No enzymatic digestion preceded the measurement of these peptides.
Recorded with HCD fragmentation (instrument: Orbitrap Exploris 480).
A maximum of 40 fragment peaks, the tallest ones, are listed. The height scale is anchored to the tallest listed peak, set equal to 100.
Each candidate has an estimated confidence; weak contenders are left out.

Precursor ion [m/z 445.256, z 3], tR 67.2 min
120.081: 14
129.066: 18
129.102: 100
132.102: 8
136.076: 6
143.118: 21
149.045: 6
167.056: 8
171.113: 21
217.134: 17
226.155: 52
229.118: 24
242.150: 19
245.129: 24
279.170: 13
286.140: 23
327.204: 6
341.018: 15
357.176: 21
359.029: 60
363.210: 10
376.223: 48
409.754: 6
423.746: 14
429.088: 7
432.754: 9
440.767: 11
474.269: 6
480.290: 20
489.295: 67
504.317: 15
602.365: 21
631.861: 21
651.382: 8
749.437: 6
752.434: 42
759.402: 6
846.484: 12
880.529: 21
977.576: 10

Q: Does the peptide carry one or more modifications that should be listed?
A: Modifications to report: none.

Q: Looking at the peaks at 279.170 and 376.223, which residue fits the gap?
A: Taking the difference yields 97.053, in agreement with proline (P), residue mass 97.053.

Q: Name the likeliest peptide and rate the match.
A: AGLDPKTFKPFI
Confidence: 0.99

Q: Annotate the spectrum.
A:
489.295  y8^2
226.155  internal PK
376.223  y3
752.434  y6
229.118  internal LD
245.129  internal PF
286.140  internal GLD
602.365  internal PKTFK
171.113  internal GL
631.861  y11^2
880.529  y7
143.118  internal GL-CO
357.176  b4
480.290  y8-H2O^2
242.150  b3
129.066  b2
217.134  internal PF-CO
504.317  y4
120.081  immonium F
279.170  y2
440.767  y7^2
977.576  y8
651.382  y5
132.102  y1
474.269  internal PKTF
327.204  internal PKT

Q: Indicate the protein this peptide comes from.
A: Proteasome subunit beta type-3 (PSMB3, P49720, Homo sapiens), residues 110 to 121.